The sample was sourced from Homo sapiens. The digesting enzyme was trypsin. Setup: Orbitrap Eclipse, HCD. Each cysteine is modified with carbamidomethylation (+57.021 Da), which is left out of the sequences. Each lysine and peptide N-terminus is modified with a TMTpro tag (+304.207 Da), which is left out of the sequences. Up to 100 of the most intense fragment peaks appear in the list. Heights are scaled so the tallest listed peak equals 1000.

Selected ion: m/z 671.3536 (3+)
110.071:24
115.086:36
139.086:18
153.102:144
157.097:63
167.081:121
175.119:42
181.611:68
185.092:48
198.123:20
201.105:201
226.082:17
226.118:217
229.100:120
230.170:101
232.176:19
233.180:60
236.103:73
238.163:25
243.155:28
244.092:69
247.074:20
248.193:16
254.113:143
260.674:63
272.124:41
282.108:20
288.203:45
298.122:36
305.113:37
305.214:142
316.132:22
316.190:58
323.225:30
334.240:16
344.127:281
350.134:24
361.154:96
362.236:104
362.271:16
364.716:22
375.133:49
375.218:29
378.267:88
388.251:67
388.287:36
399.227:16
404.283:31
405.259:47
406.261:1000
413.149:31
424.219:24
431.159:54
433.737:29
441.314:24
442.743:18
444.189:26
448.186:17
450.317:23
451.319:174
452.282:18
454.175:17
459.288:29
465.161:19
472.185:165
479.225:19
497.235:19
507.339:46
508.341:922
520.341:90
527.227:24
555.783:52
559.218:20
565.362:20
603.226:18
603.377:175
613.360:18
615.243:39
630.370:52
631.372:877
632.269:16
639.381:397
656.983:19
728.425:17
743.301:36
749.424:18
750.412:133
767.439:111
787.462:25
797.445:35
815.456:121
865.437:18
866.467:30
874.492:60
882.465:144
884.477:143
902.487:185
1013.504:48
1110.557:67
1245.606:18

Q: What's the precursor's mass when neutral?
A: From (m/z − 1.00728) × 3 we get 2011.039 Da.

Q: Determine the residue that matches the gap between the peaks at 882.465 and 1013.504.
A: Delta = 131.039; match: methionine (M) (residue mass 131.040).

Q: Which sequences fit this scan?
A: TPQPSSPMDQMGK
ID confidence: 99%

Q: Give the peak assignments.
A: 157.10: internal PS-CO | 167.08: internal PS-H2O | 185.09: internal PS | 198.12: internal PQ-CO | 201.11: internal PM-CO | 226.12: internal PQ | 229.10: internal PM | 244.09: internal DQ | 247.07: internal MD | 254.11: internal PSS-H2O | 272.12: internal PSS | 298.12: internal SPM-H2O | 305.21: intact tag | 316.13: internal SPM | 344.13: internal PMD | 375.13: internal MDQ | 378.27: a1 | 406.26: b1 | 431.16: internal SPMD | 451.32: y1 | 472.19: internal PMDQ | 497.24: internal PQPSS | 508.34: y2 | 555.78: y7²⁺ | 603.23: internal PMDQM | 603.38: a3 | 613.36: b3-H2O | 615.24: internal PSSPMD | 631.37: b3 | 639.38: y3 | 728.43: b4 | 749.42: y4-H2O | 750.41: y4-NH3 | 767.44: y4 | 787.46: a5 | 797.45: b5-H2O | 815.46: b5 | 865.44: y5-NH3 | 874.49: a6 | 882.47: y5 | 884.48: b6-H2O | 902.49: b6 | 1013.50: y6 | 1110.56: y7 | 1245.61: b9

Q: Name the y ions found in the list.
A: y1, y2, y3, y4, y5, y6 and y7.

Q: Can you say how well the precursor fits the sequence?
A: The calculated m/z comes out at 671.3527, for an error of +1.3 ppm.

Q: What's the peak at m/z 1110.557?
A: The signal at m/z 1110.557 is annotated y7: the last 7 residues (PMDQMGK), charge 1+.

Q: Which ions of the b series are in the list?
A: b1, b3, b4, b5, b6 and b9.